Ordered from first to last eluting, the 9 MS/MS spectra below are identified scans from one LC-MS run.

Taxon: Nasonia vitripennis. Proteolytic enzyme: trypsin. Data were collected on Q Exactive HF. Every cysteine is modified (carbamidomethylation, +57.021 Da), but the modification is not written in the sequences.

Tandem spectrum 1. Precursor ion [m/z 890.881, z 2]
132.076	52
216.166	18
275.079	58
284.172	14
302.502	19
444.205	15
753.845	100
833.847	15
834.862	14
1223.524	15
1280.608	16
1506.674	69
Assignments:
753.85  y13^2
1506.67  y13
275.08  b2
1280.61  y11
833.85  y14^2
444.21  y3
284.17  y2
Ranked matches:
1. NCPEGGGKTCYICHK, probability 90%
Formula: C72H113N23O24S3 | Monoisotopic mass: 1779.7491 Da | Observed mass: 1779.747 Da

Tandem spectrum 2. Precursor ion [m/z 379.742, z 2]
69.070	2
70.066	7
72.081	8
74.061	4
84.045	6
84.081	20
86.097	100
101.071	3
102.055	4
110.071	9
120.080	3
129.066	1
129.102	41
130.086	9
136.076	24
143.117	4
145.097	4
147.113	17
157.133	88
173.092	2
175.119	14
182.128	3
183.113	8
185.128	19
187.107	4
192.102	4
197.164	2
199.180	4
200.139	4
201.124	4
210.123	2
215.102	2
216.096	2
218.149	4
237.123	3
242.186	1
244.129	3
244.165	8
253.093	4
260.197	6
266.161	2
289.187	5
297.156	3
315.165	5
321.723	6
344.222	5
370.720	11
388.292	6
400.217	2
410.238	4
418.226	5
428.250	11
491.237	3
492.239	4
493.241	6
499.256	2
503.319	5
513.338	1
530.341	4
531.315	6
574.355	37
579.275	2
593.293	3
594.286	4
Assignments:
86.10  Imm-L/I
157.13  a2
129.10  y1-H2O
574.36  y5
84.08  Imm-K-NH3
185.13  b2
147.11  y1
428.25  int IADK
130.09  y1-NH3
388.29  y3
260.20  y2
344.22  y6^2
315.17  int ADK
503.32  y4
244.13  int DK
242.19  y2-H2O
Ranked matches:
1. AIADKIK, probability 99%
Formula: C34H63N9O10 | Monoisotopic mass: 757.4698 Da | Observed mass: 757.469 Da

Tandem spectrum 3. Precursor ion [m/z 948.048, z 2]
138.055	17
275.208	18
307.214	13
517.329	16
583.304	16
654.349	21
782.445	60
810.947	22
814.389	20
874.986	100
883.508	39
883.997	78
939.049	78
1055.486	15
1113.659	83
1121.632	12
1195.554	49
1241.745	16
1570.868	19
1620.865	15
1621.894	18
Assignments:
874.99  b15^2
1113.66  y9
939.05  p-H2O^2
884.00  y15^2
782.45  b7
810.95  b14^2
654.35  b6
1570.87  y13
275.21  y2
517.33  y4
1241.75  y10
583.30  b5
1620.87  b14
307.21  b3-H2O
1121.63  b10
Ranked matches:
1. KPVEEAKPLEKELEKK, probability 99%
Formula: C85H147N21O27 | Monoisotopic mass: 1894.0775 Da | Observed mass: 1894.081 Da

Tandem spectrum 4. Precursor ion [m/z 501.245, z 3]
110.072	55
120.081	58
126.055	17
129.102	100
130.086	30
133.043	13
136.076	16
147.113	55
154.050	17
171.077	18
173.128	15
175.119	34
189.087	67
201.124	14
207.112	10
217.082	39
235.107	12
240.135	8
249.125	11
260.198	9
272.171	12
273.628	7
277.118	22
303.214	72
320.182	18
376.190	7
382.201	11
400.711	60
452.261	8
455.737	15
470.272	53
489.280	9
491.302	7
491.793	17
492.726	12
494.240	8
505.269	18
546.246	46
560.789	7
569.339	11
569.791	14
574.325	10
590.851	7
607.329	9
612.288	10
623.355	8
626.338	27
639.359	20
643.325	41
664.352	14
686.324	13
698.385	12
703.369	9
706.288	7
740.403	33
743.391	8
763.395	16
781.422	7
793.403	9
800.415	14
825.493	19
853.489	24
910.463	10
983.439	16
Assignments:
303.21  y2
189.09  a2
120.08  Imm-F
110.07  Imm-H
643.33  y10^2
217.08  b2
175.12  y1
626.34  y5
505.27  y8^2
763.40  y6
455.74  y7^2
569.79  y9^2
382.20  y6^2
910.46  y7
489.28  y4
560.79  y9-H2O^2
376.19  int FEV
Ranked matches:
1. SEFEVFHHADKR, probability 99%
Formula: C67H96N20O20 | Monoisotopic mass: 1500.7110 Da | Observed mass: 1500.713 Da

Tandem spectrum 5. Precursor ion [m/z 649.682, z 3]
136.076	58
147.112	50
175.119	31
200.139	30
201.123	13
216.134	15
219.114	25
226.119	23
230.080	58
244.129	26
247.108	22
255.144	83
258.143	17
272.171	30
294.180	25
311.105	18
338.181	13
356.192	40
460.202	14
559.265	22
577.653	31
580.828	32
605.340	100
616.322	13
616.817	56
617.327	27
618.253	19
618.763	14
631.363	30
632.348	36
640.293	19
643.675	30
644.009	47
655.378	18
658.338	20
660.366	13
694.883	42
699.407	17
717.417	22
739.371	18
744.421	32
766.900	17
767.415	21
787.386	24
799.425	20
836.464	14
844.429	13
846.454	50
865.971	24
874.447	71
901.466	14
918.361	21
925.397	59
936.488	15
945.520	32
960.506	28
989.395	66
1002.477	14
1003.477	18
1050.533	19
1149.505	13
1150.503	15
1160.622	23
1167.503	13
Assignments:
874.45  b9
147.11  y1
644.01  p-NH3^3
200.14  b2
643.68  p-H2O^3
960.51  y9
1160.62  y11
766.90  y15^2
258.14  y2-NH3
660.37  y6
Ranked matches:
1. AKSQGMALSLGDKINSAQK, probability 90%
Formula: C81H143N25O28S | Monoisotopic mass: 1946.0255 Da | Observed mass: 1946.024 Da

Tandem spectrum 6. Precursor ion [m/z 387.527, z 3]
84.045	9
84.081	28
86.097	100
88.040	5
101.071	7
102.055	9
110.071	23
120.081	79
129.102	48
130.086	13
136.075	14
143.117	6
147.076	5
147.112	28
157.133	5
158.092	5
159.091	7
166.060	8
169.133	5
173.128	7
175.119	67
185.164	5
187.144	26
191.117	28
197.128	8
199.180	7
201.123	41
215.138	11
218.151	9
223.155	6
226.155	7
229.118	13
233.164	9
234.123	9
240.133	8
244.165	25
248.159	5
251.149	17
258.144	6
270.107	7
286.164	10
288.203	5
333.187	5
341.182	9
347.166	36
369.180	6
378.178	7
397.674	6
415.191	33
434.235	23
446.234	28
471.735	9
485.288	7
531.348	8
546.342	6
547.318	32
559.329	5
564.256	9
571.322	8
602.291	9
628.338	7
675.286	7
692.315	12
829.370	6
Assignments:
86.10  Imm-L/I
120.08  Imm-F
129.10  y1-H2O
201.12  y2-NH3
415.19  y6^2
84.08  Imm-K-NH3
191.12  a2
147.11  y1
110.07  Imm-H
251.15  int LH
130.09  y1-NH3
692.32  y5
218.15  y2
564.26  y4
471.74  y7^2
84.05  Imm-Q-NH3
675.29  y5-NH3
378.18  y3
101.07  Imm-Q
159.09  Imm-W
829.37  y6
223.16  int LH-CO
Ranked matches:
1. AFLHQWCAK, probability 99%
Formula: C54H77N15O12S | Monoisotopic mass: 1159.5597 Da | Observed mass: 1159.559 Da

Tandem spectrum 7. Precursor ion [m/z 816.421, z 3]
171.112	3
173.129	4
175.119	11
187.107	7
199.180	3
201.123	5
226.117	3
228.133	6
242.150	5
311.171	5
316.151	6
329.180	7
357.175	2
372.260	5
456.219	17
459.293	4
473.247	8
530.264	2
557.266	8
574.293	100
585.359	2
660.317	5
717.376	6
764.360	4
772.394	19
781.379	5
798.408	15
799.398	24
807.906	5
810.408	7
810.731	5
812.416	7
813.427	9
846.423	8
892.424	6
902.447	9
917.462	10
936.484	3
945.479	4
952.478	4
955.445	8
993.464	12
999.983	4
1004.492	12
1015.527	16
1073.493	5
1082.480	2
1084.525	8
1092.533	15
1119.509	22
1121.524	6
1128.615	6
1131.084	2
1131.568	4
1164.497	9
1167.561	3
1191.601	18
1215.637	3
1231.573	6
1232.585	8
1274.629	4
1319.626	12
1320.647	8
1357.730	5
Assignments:
1119.51  y10
1015.53  b9
1004.49  y9
1319.63  y12
917.46  y8
902.45  b8
1232.59  y11
846.42  y7
187.11  b2
810.41  p-H2O^3
1128.62  b10
717.38  y6
316.15  int SLD
372.26  y3
810.73  p-NH3^3
660.32  y12^2
952.48  y17^2
459.29  y4
1215.64  b11
1131.08  y20^2
Ranked matches:
1. SVDEIKTEIISLDSAEEESPKK, probability 99%
Formula: C104H175N25O42 | Monoisotopic mass: 2446.2326 Da | Observed mass: 2446.241 Da

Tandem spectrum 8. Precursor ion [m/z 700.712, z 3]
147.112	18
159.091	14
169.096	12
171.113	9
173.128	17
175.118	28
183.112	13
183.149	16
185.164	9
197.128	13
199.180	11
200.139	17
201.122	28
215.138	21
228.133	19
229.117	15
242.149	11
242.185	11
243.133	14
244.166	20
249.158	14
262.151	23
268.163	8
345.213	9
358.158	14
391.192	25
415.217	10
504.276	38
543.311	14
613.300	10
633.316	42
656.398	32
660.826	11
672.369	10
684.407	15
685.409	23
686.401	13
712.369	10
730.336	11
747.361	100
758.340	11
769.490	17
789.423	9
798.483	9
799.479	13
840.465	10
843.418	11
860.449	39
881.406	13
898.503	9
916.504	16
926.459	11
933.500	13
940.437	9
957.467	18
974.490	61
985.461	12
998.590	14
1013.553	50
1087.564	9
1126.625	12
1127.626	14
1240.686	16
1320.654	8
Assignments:
747.36  y6
974.49  y8
1013.55  b9
633.32  y5
860.45  y7
504.28  y4
656.40  b6
201.12  int DI-CO
175.12  y1
391.19  y3
262.15  y2
215.14  int LE-CO
228.13  b4-NH3^2
957.47  y8-NH3
769.49  b7
1240.69  b11
229.12  int DI
243.13  int LE
358.16  int LED
543.31  b5
1127.63  b10 iso1
1126.63  b10
730.34  y6-NH3
242.19  b2
843.42  y7-NH3
415.22  int TEAI
1087.56  y9
Ranked matches:
1. LKTEAILEDINLNEIESR, probability 99%
Formula: C90H154N24O33 | Monoisotopic mass: 2099.1110 Da | Observed mass: 2099.114 Da

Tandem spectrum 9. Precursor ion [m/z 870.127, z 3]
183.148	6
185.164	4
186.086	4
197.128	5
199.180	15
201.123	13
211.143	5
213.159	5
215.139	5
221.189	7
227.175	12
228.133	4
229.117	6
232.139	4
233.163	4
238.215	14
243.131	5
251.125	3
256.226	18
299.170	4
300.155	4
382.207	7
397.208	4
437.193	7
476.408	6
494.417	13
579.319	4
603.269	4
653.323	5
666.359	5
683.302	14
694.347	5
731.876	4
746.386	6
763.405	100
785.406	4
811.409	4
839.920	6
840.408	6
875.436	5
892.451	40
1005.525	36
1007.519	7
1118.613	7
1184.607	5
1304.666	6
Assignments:
763.41  y7
892.45  y8
1005.53  y9
199.18  int IL-CO
683.30  b5
201.12  int LD-CO
227.18  int IL
382.21  y7^2
1118.61  y10
229.12  int LD
183.15  int PI-CO
1304.67  b11
746.39  y7-NH3
215.14  int LE-CO
243.13  int LE
875.44  b7-H2O
666.36  y6
211.14  int PI
232.14  y2
299.17  int LGQ
300.16  int LDA
186.09  int GQ
579.32  y5
Ranked matches:
1. DKYFEPILGQLDALLEPSTFVGR, probability 90%
Formula: C121H186N28O36 | Monoisotopic mass: 2607.3585 Da | Observed mass: 2607.359 Da